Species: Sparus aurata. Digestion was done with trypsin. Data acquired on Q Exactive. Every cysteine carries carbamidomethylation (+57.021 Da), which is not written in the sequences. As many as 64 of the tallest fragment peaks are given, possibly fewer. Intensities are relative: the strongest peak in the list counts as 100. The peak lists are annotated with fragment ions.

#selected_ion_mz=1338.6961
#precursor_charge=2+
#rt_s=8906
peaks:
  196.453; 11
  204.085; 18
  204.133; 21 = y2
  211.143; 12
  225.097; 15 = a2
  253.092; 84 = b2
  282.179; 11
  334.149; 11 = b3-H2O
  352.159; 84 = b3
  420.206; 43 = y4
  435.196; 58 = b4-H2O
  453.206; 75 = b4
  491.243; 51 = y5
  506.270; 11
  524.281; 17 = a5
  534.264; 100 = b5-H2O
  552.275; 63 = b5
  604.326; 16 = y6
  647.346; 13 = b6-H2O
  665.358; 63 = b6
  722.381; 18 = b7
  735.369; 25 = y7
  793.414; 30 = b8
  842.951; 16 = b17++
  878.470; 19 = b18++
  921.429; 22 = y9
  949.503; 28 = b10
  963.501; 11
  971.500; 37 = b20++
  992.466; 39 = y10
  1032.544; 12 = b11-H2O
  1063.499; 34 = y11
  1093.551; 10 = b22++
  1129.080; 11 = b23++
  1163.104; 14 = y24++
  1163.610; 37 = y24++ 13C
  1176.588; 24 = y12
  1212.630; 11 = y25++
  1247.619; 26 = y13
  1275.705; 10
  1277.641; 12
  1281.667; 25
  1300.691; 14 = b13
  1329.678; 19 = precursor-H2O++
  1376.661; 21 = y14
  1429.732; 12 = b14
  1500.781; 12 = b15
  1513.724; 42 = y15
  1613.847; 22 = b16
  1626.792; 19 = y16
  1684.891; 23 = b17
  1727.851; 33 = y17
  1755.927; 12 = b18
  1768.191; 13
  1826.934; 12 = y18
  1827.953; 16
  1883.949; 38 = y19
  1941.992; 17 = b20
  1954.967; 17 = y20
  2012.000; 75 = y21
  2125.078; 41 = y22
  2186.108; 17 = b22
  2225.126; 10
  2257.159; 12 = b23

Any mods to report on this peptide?
None.

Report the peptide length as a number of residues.
The peptide has 27 residues.

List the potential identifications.
DHVTVIGAGVTLHEALAAADMLASEGK - 90%

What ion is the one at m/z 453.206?
Identity of m/z 453.206: b4 - the first 4 residues (DHVT), charge 1+.

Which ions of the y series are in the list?
y2, y4, y5, y6, y7, y9, y10, y11, y12, y13, y14, y15, y16, y17, y18, y19, y20, y21, y22, y24 and y25.

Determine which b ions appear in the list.
b2, b3, b4, b5, b6, b7, b8, b10, b13, b14, b15, b16, b17, b18, b20, b22 and b23.